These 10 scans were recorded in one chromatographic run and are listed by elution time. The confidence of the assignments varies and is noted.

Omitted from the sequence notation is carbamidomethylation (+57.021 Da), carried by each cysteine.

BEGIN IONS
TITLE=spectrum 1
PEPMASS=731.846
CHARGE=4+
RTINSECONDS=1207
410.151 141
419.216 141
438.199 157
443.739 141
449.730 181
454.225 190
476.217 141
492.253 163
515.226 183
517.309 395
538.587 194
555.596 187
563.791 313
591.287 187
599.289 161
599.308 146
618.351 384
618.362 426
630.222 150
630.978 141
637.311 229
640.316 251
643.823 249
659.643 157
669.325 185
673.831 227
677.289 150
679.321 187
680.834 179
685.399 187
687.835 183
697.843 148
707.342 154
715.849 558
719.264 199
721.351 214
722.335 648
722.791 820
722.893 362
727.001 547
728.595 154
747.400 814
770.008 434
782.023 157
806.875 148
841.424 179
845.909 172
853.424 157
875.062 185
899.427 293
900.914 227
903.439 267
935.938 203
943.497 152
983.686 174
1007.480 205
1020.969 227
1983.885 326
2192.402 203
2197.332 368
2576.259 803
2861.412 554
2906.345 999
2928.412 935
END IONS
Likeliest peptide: SM(+15.99)NNVGRPTRPEAAN(+0.98)DAANGHETLTGAR
Confidence: 35%
Not ruled out: SM(+15.99)N(+0.98)NVGRPTRPEAANDAANGHETLTGAR (confidence 20%); SM(+15.99)NN(+0.98)VGRPTRPEAANDAANGHETLTGAR (confidence 20%); SM(+15.99)NNVGRPTRPEAANDAAN(+0.98)GHETLTGAR (confidence 10%); anything else (confidence 15%)
Protein match: Probable glycine dehydrogenase (decarboxylating) subunit 2 (gcvPB, A0A0H3CCC5)
Species: Caulobacter vibrioides
Precursor neutral mass: 2923.355 Da
Ions assigned, assuming the first: y5+ 517.309, y11++ 563.791, y18+++ 599.289, y12++ 599.308, y6+ 618.362, b12-H2O++ 669.325, precursor-CH4SO++++ 715.849, y7+ 747.400, b15++ 806.875, b20++ 1020.969, b19+ 1983.885, y25+ 2576.259

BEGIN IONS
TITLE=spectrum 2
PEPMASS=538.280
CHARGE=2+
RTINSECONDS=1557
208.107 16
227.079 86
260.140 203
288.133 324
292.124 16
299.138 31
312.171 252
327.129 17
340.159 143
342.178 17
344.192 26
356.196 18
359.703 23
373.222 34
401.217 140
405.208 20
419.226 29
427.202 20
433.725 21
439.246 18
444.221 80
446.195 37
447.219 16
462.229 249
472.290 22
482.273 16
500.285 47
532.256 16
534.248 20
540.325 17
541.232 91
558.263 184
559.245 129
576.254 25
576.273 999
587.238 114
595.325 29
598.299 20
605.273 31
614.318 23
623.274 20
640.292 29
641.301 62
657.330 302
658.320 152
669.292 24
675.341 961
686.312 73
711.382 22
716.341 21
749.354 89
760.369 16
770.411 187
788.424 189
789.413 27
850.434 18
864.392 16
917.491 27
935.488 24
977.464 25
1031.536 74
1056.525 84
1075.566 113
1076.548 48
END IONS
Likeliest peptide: GT(-18.01)FIVNGTER
Confidence: 85%
Not ruled out: anything else (confidence 15%)
Modified residues: dehydration on T2
Cleavages seen: 6 of 9
Protein match: DNA-directed RNA polymerase subunit beta (rpoB, B8GZW7)
Species: Caulobacter vibrioides
Precursor neutral mass: 1074.545 Da
Residues whose order the peaks leave open: G1-T2, T8-R10
Ions assigned: a3+ 260.140, b3+ 288.133, a4+ 373.222, b4+ 401.217, y3+ 405.208, y4-H2O+ 444.221, y4+ 462.229, a5+ 472.290, b5-H2O+ 482.273, b5+ 500.285, y5-H2O+ 558.263, y5-NH3+ 559.245, y5+ 576.273, y6-H2O+ 657.330, y6-NH3+ 658.320, y6+ 675.341, y7-H2O+ 770.411, y7+ 788.424, y8+ 935.488

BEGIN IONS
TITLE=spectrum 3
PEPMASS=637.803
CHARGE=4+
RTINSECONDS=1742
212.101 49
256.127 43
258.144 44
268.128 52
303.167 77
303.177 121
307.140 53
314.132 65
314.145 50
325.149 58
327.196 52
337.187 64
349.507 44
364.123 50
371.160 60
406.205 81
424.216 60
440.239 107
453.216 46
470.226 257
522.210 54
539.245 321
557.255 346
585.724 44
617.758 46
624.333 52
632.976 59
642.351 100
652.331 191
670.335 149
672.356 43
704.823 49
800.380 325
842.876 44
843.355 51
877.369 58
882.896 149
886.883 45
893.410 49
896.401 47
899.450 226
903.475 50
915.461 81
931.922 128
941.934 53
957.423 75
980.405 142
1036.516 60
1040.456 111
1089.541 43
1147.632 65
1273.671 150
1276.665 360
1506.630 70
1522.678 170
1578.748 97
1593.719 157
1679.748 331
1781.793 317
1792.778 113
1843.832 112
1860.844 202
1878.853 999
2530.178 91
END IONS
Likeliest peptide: PASVDSIPTSANQEDHVSMAAHGAR
Confidence: 99%
Modified residues: none
Cleavages seen: 13 of 24
Protein match: Histidine ammonia-lyase (hutH, B8H2S1)
Species: Caulobacter vibrioides
Precursor neutral mass: 2547.183 Da
Specificity: one end was not made by the enzyme
Residues whose order the peaks leave open: P1-S3, V4-D5, T9-S10, Q13-D15, S18-A21, G23-R25
Ions assigned: b3+ 256.127, ASV internal 258.144, y3+ 303.177, ANQ internal 314.145, b4-H2O+ 337.187, y4+ 440.239, b5+ 470.226, b6-H2O+ 539.245, b6+ 557.255, b7-H2O+ 652.331, b7+ 670.335, y13++ 704.823, y8+ 800.380, y17-NH3++ 882.896, y9+ 899.450, y10+ 1036.516, y14+ 1522.678, y15+ 1593.719, y17+ 1781.793, y18-H2O+ 1860.844, y18+ 1878.853

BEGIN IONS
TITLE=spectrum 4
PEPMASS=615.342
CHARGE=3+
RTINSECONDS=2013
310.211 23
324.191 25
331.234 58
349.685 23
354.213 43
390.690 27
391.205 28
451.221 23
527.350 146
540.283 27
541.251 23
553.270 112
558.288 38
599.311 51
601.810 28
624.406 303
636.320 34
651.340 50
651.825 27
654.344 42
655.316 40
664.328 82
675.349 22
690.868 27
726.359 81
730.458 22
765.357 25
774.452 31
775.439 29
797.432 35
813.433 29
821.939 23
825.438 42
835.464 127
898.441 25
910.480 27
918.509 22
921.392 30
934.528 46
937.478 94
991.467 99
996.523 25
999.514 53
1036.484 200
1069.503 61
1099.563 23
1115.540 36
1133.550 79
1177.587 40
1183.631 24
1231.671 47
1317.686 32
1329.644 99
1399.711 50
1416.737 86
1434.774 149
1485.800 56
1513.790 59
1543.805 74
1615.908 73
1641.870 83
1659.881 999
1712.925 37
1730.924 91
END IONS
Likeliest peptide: LAPQKDWAVN(-17.03)NPPVLAK
Confidence: 35%
Not ruled out: LAPQKDWAVNN(-17.03)PPVLAK (confidence 35%); anything else (confidence 30%)
Precursor neutral mass: 1843.004 Da
Ions assigned, assuming the first: PVL internal 310.211, y3+ 331.234, PQK internal 354.213, y5+ 527.350, b11-H2O++ 601.810, y6+ 624.406, PQKDW internal 655.316, PQKDWA internal 726.359, y15-NH3++ 821.939, y8+ 835.464, b8+ 910.480, y9+ 934.528, y13+ 1434.774, b14+ 1513.790, y15-H2O+ 1641.870, y15+ 1659.881, y16-H2O+ 1712.925, y16+ 1730.924

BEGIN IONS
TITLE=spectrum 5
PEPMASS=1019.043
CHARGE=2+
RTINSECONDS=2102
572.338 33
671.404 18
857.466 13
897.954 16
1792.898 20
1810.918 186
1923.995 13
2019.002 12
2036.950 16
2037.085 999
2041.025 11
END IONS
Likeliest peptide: LIPQENEKDLADVPQTVK
Confidence: 90%
Modified residues: none
Cleavages seen: 5 of 17
Protein match: Lon protease (lon, B8GX12)
Species: Caulobacter vibrioides
Precursor neutral mass: 2036.071 Da
Specificity: one end was not made by the enzyme
Residues whose order the peaks leave open: P3-L10, A11-D12, P14-K18
Ions assigned: y5+ 572.338, y6+ 671.404, y8+ 857.466, y16-H2O+ 1792.898, y16+ 1810.918, y17+ 1923.995, precursor+ 2037.085

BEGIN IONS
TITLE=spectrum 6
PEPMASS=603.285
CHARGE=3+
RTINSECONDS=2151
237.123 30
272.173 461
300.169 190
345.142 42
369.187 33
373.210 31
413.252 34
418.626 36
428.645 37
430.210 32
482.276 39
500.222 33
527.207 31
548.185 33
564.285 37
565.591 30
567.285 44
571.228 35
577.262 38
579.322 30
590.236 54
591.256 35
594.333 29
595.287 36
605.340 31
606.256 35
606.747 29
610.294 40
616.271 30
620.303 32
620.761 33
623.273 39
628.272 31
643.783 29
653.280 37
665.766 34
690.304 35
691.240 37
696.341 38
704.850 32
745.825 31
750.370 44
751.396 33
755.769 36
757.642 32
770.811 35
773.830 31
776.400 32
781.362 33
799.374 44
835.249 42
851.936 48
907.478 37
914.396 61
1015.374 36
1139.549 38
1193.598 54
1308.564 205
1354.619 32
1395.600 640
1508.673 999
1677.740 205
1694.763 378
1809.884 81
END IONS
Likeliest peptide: IWISAGEHDMADNIVH
Confidence: 80%
Not ruled out: anything else (confidence 20%)
Precursor neutral mass: 1806.833 Da
Ions assigned: a2+ 272.173, b2+ 300.169, SAGE internal 345.142, b3+ 413.252, y4+ 482.276, y15+++ 565.591, y14-H2O++ 745.825, y7-H2O+ 781.362, y7+ 799.374, y8+ 914.396, y12+ 1308.564, y13+ 1395.600, y14+ 1508.673, y15-NH3+ 1677.740, y15+ 1694.763

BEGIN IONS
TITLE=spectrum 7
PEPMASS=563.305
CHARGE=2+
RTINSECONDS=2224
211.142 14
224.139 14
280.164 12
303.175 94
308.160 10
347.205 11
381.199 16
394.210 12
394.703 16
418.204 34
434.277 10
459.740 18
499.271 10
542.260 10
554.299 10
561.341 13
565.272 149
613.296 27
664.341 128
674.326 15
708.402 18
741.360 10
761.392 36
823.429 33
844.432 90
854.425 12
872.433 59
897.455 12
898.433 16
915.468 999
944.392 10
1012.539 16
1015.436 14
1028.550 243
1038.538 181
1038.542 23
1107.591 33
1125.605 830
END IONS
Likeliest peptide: no confident match
Precursor neutral mass: 1124.595 Da

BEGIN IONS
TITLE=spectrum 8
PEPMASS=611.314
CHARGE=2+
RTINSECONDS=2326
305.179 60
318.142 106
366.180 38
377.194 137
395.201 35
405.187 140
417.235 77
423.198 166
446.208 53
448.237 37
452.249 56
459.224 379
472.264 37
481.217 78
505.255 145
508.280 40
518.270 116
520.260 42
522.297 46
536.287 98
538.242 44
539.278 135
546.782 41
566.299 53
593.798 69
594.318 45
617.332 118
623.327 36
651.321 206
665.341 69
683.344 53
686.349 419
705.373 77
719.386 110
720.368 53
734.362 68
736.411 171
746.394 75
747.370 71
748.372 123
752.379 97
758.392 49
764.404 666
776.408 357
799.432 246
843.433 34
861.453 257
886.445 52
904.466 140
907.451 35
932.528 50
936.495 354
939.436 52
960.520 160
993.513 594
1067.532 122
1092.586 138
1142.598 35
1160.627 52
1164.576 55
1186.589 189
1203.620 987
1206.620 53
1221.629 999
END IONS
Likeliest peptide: EVGHIFSFGTK
Confidence: 99%
Modified residues: none
Cleavages seen: 8 of 10
Protein match: Proline--tRNA ligase (proS, B8GWT1)
Species: Caulobacter vibrioides
Precursor neutral mass: 1220.613 Da
Specificity: one end was not made by the enzyme
Residues whose order the peaks leave open: G9-K11
Ions assigned: y3+ 305.179, a4+ 395.201, b4-H2O+ 405.187, b4+ 423.198, y4+ 452.249, b8++ 459.224, b5-H2O+ 518.270, b5+ 536.287, y5+ 539.278, b6-H2O+ 665.341, b6+ 683.344, y6+ 686.349, b7-H2O+ 752.379, y7+ 799.432, y8+ 936.495, y9+ 993.513, y10+ 1092.586, precursor+ 1221.629

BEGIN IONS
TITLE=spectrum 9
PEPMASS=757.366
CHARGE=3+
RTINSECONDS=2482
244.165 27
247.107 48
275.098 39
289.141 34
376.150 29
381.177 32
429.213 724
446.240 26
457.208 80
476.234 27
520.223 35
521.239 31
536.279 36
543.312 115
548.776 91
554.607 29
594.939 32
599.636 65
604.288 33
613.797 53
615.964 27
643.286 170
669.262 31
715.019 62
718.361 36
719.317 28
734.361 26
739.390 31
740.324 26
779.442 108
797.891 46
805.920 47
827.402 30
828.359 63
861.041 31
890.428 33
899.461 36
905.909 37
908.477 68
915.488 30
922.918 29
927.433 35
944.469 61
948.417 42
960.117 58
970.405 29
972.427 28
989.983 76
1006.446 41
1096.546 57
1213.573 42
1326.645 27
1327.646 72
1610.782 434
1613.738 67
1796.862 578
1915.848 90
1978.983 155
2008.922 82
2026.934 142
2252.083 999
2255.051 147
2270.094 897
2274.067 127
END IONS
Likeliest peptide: QYT(-18.01)VWGQVTEGMEHVDALPK
Confidence: 30%
Not ruled out: anything else (confidence 70%)
Precursor neutral mass: 2269.076 Da
Ions assigned: y2+ 244.165, b2-NH3+ 275.098, b4-NH3+ 457.208, y5+ 543.312, y10++ 548.776, y11-H2O++ 604.288, b5-NH3+ 643.286, y7+ 779.442, b7-NH3+ 828.359, y16-NH3++ 890.428, y8+ 908.477, b8-NH3+ 927.433, b8+ 944.469, b17-H2O++ 948.417, y18++ 989.983, y10+ 1096.546, b11-H2O+ 1213.573, y12+ 1326.645, y15+ 1610.782, y16+ 1796.862, y18+ 1978.983, b18-H2O+ 2008.922, b18+ 2026.934, precursor+ 2270.094

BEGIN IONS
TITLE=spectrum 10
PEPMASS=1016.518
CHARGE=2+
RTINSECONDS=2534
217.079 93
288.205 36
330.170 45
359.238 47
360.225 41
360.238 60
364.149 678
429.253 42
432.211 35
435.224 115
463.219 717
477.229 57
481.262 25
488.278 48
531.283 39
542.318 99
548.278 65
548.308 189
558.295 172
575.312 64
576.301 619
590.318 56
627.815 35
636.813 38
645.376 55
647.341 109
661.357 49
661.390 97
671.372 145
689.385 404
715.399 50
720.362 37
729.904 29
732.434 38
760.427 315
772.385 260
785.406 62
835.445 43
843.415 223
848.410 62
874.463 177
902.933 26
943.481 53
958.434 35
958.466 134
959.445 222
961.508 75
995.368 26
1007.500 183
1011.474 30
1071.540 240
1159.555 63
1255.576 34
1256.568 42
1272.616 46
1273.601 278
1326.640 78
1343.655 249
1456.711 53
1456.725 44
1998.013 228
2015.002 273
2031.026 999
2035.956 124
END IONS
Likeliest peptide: SEFVILANSLDANT(-18.01)SEAIR
Confidence: 85%
Not ruled out: anything else (confidence 15%)
Modified residues: dehydration on T14
Cleavages seen: 14 of 18
Protein match: Conserved hypothetical membrane protein (CCNA_01724, A0A0H3C8N5)
Species: Caulobacter vibrioides
Precursor neutral mass: 2031.021 Da
Residues whose order the peaks leave open: S1-E2, D11-A12, N13-T14, I18-R19
Ions assigned: b2+ 217.079, y2+ 288.205, y3+ 359.238, FVI internal 360.225, b3+ 364.149, a4+ 435.224, b4+ 463.219, y4+ 488.278, a5+ 548.308, b5-H2O+ 558.295, y5+ 575.312, b5+ 576.301, y12-H2O++ 627.815, y12++ 636.813, a6+ 661.390, b6-H2O+ 671.372, b6+ 689.385, y14-NH3++ 720.362, b7+ 760.427, y7+ 772.385, y15++ 785.406, b8+ 874.463, b9-H2O+ 943.481, y9+ 958.466, b9+ 961.508, precursor-H2O++ 1007.500, y10+ 1071.540, y12-NH3+ 1255.576, y12+ 1272.616, y13-NH3+ 1326.640, y13+ 1343.655, y14+ 1456.725

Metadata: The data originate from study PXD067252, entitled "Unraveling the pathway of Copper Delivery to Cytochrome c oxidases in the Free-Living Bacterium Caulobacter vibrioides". The sample was sourced from Caulobacter vibrioides NA1000. Experimental condition: strain: NA1000; material: whole cells. Digestion: trypsin. These spectra were measured on timsTOF Pro.